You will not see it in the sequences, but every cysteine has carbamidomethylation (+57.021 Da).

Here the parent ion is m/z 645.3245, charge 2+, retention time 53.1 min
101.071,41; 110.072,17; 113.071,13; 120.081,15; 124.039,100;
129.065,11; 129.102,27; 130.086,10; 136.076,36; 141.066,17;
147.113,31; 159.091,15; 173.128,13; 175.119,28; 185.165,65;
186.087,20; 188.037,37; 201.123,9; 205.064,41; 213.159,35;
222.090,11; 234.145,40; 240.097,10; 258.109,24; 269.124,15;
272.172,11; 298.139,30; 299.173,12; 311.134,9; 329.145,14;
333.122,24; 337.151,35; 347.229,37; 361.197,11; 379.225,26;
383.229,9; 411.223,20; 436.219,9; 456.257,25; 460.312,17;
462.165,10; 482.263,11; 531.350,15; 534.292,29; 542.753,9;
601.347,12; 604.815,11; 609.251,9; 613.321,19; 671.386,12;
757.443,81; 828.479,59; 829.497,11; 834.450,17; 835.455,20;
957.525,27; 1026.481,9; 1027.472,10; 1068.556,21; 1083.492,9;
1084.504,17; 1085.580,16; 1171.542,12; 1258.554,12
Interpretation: GM[Oxidation]QEAPEAILSK
Reliability: 0.99
PTMs: oxidation on M2 | Monoisotopic mass: 1288.6333 Da | Share of listed intensity explained: 47% | Source protein: Prolactin (PRL, P01236) | Protein positions: 132-143
Assigned peaks: y(1) at 147.113, y(2) at 234.145, y(3) at 347.229, y(4) at 460.312, y(5) at 531.350, y(7) at 757.443, y(7)(2+) at 379.225, y(8) at 828.479, y(9) at 957.525, y(10) at 1085.580, b(2) at 205.064, b(3) at 333.122, b(4) at 462.165, y(1)-18 at 129.102, y(1)-17 at 130.086, y(10)-17 at 1068.556, y(10)-18(2+) at 534.292, b(2)-64 at 141.066, b(3)-64 at 269.124, precursor-64(2+) at 613.321, internal-EAP at 298.139, internal-QEA-18 at 311.134, internal-QEA at 329.145, internal-PEAI at 411.223, immonium Q at 101.071

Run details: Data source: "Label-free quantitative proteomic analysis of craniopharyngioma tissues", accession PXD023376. The sample was obtained from Homo sapiens. Conditions of this sample: material: tumor tissue; clinical group: adamantinomatous craniopharyngioma. Digest: trypsin. Instrument = Q Exactive Plus; fragmentation = HCD.